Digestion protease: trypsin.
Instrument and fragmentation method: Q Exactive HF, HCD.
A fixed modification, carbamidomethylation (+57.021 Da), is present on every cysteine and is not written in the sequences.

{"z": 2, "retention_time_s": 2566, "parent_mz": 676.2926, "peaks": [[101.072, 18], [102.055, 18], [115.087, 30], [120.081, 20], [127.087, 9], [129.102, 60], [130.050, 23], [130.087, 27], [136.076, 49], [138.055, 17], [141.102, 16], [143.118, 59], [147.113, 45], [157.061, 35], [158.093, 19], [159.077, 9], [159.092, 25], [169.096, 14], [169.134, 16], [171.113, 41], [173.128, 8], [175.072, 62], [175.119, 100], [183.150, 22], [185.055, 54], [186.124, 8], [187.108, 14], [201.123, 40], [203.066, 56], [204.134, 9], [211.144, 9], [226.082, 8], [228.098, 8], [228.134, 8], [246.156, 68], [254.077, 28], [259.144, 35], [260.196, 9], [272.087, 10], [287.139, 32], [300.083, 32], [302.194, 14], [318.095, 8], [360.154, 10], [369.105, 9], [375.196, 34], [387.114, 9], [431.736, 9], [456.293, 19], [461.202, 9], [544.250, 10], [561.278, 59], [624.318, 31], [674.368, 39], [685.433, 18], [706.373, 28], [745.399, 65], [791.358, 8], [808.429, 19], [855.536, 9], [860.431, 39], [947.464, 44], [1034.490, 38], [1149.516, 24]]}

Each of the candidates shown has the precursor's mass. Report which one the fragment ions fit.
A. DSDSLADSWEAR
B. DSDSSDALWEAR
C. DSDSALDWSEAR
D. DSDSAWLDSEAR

Candidate B, DSDSSDALWEAR. Matching b and y ions: 9 for A, 12 for B, 8 for C and 8 for D.

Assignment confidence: 0.99
Peak annotations: imm(E) = 102.055, y1-17 = 158.093, imm(W) = 159.092, a2 = 175.072, y1 = 175.119, b2-18 = 185.055, b2 = 203.066, y2 = 246.156, b3-18 = 300.083, b3 = 318.095, y3 = 375.196, b4-18 = 387.114, y4-17 = 544.250, y4 = 561.278, y5 = 674.368, y6 = 745.399, y7 = 860.431, y8 = 947.464, y9 = 1034.490, y10 = 1149.516